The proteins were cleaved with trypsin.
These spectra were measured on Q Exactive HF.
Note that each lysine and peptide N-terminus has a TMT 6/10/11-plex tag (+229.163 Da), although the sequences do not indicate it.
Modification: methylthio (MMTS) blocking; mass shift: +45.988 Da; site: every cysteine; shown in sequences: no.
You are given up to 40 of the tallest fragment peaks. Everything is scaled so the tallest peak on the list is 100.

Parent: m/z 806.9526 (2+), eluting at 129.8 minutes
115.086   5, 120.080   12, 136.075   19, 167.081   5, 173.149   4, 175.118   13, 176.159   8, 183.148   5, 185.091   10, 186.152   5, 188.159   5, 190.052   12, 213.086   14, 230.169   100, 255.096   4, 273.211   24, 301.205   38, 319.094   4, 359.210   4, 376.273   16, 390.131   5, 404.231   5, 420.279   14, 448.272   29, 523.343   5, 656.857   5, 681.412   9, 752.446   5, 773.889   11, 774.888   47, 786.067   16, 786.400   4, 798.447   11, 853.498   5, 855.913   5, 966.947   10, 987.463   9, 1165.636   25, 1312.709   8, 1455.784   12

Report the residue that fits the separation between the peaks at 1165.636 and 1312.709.
Delta = 147.073; match: phenylalanine (F) (residue mass 147.068).

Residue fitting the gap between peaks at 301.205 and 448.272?
Gap 147.067: phenylalanine (F), residue mass 147.068.

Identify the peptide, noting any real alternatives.
#1 AFPSQTAGTFK (firm)

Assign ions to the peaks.
Imm-F at 120.080, cleaved tag at 230.169, a1 at 273.211, b1 at 301.205, y1 at 376.273, a2 at 420.279, b2 at 448.272, y2 at 523.343, y10++ at 656.857, y4 at 681.412, y5 at 752.446, precursor-NH3++ at 798.447, y6 at 853.498, y9 at 1165.636, y10 at 1312.709